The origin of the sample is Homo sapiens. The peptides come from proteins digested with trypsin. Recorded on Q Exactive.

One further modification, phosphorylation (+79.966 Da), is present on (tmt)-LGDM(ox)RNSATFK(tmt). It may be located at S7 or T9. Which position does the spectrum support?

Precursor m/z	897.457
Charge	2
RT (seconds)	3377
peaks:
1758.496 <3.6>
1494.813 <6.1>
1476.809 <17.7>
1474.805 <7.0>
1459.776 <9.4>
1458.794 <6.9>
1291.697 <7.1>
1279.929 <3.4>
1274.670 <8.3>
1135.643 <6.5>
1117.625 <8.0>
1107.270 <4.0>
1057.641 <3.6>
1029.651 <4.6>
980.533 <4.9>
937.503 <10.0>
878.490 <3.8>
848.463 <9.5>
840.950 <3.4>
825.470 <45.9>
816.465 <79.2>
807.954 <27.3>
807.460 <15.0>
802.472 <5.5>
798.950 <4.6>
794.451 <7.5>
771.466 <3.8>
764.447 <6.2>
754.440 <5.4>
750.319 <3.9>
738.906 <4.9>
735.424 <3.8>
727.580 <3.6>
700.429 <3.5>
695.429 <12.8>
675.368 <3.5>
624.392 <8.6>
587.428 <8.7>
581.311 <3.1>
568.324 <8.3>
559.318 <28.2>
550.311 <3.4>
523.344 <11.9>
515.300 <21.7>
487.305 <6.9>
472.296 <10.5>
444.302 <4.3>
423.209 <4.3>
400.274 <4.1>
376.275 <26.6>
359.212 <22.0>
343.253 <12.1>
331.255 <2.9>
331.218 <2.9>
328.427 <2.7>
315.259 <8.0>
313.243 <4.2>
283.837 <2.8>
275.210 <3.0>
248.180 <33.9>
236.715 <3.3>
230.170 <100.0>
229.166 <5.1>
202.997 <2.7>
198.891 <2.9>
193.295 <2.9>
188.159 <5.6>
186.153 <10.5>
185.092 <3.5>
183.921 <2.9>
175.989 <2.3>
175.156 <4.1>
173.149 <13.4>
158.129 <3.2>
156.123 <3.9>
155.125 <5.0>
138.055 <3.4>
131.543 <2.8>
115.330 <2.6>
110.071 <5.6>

y3 at 624.392 and y4 at 695.429 can be explained by S7 but not by T9. The site is S7: (tmt)-LGDM(ox)RNS(ph)ATFK(tmt).

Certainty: confident, 99%
Interpreted peaks: cleaved tag at 230.170; a1 at 315.259; b1 at 343.253; y1 at 376.275; b2 at 400.274; a3 at 487.305; b3 at 515.300; y2 at 523.344; y3 at 624.392; y4 at 695.429; b5-CH4SO at 754.440; y5-H3PO4 at 764.447; p-H3PO4²⁺ at 848.463; y6-H3PO4 at 878.490